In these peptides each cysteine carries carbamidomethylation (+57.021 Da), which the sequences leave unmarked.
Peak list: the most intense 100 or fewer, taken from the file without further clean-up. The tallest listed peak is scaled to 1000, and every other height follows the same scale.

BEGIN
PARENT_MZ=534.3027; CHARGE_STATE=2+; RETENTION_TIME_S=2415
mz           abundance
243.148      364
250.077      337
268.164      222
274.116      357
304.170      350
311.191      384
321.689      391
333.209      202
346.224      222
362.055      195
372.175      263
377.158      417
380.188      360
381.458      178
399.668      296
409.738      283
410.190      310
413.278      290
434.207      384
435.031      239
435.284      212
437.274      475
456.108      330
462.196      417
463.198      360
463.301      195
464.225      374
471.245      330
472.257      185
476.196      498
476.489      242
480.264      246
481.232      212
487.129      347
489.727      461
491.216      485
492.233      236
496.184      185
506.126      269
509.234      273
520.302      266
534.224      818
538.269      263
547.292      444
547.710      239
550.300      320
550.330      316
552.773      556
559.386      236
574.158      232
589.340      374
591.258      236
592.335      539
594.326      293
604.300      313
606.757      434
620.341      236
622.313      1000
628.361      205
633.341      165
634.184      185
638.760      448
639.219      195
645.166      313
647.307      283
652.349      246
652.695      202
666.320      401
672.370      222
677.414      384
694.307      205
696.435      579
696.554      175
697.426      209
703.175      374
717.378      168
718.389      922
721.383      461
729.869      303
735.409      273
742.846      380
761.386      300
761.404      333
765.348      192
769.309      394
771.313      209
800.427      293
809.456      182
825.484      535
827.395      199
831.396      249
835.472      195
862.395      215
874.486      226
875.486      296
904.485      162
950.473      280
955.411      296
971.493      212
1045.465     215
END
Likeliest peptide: ELEHILVSK, probability 40%
Peak labels: y3 (333.209), b3 (372.175), b4-H2O (491.216), b4 (509.234), y5 (559.386), a5 (594.326), b5-H2O (604.300), b5 (622.313), y6 (696.435), b6-H2O (717.378), b6 (735.409), y7 (825.484)

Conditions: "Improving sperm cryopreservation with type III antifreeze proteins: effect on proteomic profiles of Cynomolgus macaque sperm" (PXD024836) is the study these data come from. Sample conditions: organism: Macaca fascicularis; material: sperm. Proteolytic enzyme: trypsin. Spectrometer: timsTOF Pro.